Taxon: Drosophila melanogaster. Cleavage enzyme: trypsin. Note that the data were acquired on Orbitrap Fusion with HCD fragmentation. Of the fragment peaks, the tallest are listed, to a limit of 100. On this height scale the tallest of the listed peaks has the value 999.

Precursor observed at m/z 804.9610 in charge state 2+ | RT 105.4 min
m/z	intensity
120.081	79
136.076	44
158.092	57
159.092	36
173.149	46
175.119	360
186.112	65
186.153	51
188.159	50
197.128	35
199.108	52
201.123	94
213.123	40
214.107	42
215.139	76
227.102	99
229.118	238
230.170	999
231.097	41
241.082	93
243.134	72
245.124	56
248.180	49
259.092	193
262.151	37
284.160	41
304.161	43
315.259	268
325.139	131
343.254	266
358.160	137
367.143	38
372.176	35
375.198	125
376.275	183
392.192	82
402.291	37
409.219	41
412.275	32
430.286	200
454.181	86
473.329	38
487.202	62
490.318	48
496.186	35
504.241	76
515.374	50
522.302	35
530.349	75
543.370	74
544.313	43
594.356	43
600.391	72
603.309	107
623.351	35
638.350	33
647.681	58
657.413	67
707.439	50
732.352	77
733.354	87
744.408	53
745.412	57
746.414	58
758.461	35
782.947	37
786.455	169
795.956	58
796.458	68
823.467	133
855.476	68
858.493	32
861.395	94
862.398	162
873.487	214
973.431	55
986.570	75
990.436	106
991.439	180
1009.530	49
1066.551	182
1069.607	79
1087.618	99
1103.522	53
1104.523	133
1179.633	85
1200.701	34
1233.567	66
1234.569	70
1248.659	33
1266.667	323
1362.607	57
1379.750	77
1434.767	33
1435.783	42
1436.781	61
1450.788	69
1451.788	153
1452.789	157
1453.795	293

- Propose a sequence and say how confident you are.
  (+229.16)-ISLGGESITLFSR
Posterior probability: 0.99

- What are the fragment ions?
  120.081: imm. F; 158.092: y1-NH3; 175.119: y1; 230.170: tag ion; 245.124: y2-NH3; 262.151: y2; 315.259: a1; 343.254: b1; 392.192: y3-NH3; 402.291: a2; 409.219: y3; 412.275: b2-H2O; 430.286: b2; 515.374: a3; 522.302: y4; 543.370: b3; 600.391: b4; 623.351: y5; 657.413: b5; 758.461: a6; 786.455: b6; 795.956: precursor-H2O++; 796.458: precursor-H2O++ isotope; 823.467: y7; 855.476: b7-H2O; 873.487: b7; 986.570: b8; 1009.530: y9; 1066.551: y10; 1069.607: b9-H2O; 1087.618: b9; 1179.633: y11; 1200.701: b10; 1248.659: y12-H2O; 1266.667: y12

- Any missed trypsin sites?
  Missed sites: 0.

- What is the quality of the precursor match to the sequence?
  Calculated m/z: 804.9616; error: -0.7 ppm.

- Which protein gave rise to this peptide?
  Limpet, isoform K (Lmpt, Q7KUQ6), residues 1877 to 1889 (other genes whose proteins hold it: 1).